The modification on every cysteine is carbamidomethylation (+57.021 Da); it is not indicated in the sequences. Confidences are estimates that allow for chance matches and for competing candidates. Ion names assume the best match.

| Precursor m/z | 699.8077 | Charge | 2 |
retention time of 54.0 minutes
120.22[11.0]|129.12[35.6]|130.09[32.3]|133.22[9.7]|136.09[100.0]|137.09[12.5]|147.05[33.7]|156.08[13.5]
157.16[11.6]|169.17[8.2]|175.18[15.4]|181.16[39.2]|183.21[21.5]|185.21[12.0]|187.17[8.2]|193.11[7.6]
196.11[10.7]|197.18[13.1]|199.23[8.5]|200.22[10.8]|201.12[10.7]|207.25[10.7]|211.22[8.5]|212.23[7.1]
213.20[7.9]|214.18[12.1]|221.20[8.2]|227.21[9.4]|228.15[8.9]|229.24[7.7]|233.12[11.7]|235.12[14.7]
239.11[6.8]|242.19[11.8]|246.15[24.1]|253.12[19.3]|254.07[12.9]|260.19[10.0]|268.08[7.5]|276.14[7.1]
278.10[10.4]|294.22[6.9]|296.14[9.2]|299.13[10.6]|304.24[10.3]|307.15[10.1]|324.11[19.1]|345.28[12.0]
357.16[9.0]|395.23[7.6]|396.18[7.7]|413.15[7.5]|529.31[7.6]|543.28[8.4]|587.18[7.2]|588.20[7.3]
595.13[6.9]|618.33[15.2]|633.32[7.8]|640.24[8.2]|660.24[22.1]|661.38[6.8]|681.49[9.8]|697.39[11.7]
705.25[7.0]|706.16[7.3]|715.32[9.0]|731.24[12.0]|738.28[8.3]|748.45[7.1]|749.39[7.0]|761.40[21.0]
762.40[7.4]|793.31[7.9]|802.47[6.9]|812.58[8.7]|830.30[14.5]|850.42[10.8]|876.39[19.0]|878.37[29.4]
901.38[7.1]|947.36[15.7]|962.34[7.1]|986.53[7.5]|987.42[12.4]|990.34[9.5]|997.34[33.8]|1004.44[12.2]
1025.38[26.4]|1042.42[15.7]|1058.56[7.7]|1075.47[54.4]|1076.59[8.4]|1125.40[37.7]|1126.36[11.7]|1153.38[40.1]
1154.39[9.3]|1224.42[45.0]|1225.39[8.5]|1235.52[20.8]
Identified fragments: 147.05 is y1 +K, 246.15 is y2 +V, 876.39 is y7, 1004.44 is y8 +Q, 1075.47 is y9 +A, 1235.52 is y10 +C, 618.33 is y10^2, 324.11 is b2 +YC, 395.23 is b3 +A, 660.24 is b5 +QD(+21.98), 731.24 is b6 +A, 878.37 is b7 +F, 1025.38 is b8 +F, 1153.38 is b9 +Q, 129.12 is y1-18, 357.16 is y3-17, 986.53 is y8-18, 987.42 is y8-17, 1058.56 is y9-17, 529.31 is y9-18^2, 296.14 is a2, 661.38 is b5 13C, 1076.59 is y9 13C, 1154.39 is b9 13C
Putative IDs: {"YCAQDAFFQVK plus a sodium ion in place of a proton (+21.982 Da), site not determined": 0.90}
Source protein: Delta(3,5)-Delta(2,4)-dienoyl-CoA isomerase, mitochondrial (ECH1, Q13011); Residues: 186-196; Protein's organism: Homo sapiens; Observed mass: 1397.601 Da

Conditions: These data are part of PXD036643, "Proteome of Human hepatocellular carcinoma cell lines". Organism: Homo sapiens. Cells lysed in T-PER with sonication, FASP trypsin digestion, high-pH reversed-phase tip fractionation into six fractions; nanoLC C18 80-min gradient on Orbitrap Fusion Lumos, DDA with HCD and ion-trap MS2. Conditions of this sample: run type: fraction series; strain: HCCLM3; material: cultured cells; health: hepatocellular carcinoma; medium: DMEM with 10% fetal bovine serum; extract: whole-cell lysate tryptic peptides, high-pH reversed-phase fractionated; fraction: 4. Peptides were generated by digestion with trypsin. Tandem mass spectra were obtained by HCD. Low-resolution MS/MS; allow 0.5 m/z on fragment masses.